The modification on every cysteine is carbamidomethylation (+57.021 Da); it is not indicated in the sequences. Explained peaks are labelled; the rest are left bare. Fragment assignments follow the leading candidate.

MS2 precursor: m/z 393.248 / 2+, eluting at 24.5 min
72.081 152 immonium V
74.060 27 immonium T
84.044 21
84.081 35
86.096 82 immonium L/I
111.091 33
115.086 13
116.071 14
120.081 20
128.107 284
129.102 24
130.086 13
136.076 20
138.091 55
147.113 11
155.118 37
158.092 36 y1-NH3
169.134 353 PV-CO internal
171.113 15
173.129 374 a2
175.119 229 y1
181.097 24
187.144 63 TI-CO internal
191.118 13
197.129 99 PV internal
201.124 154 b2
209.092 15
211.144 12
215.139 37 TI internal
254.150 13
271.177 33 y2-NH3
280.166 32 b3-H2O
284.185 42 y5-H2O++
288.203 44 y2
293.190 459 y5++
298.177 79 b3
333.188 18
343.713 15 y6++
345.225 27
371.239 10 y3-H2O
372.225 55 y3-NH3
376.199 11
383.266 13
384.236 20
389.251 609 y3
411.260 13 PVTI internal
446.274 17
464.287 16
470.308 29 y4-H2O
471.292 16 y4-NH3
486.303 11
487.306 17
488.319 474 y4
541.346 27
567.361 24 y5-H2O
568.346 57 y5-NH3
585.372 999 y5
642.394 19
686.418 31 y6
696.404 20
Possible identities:
* VTPVTIR (prob. 99%)
Formula: C35H64N10O10; Explained intensity: 84%; Cleavages seen: 6 of 6; Taxon: Pisum sativum; Neutral mass: 784.481 Da

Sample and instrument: Derived from Lathyrus oleraceus. The sample: material: chloroplast membrane fraction; extract: sucrose gradient membrane fraction, in-gel tryptic digest. The sample was digested using trypsin. Acquisition instrument: Orbitrap Eclipse.